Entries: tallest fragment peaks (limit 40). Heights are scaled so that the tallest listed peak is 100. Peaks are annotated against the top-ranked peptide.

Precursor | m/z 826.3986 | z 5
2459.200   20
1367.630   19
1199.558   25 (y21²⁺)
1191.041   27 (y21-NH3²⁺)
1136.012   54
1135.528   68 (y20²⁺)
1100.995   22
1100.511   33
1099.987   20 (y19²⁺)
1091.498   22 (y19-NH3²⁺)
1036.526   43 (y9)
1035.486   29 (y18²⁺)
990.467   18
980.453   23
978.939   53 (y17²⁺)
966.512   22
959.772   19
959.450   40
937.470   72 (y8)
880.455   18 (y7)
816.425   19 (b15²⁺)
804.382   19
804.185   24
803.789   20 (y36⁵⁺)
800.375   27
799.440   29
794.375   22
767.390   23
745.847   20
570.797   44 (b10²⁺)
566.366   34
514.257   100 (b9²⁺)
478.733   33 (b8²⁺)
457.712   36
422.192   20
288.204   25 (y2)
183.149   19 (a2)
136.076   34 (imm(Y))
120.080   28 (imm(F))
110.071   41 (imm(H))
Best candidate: LPC(+71.04)SFVTHALLGSYAVQAELGDHDTEEHVGNYVSELR
Probability correct: 35%

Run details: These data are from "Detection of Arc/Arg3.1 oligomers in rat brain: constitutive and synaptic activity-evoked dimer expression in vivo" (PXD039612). The sample originates from Rattus norvegicus. Proteins were digested with trypsin. Spectra were acquired by HCD fragmentation; the instrument was Orbitrap Exploris 480.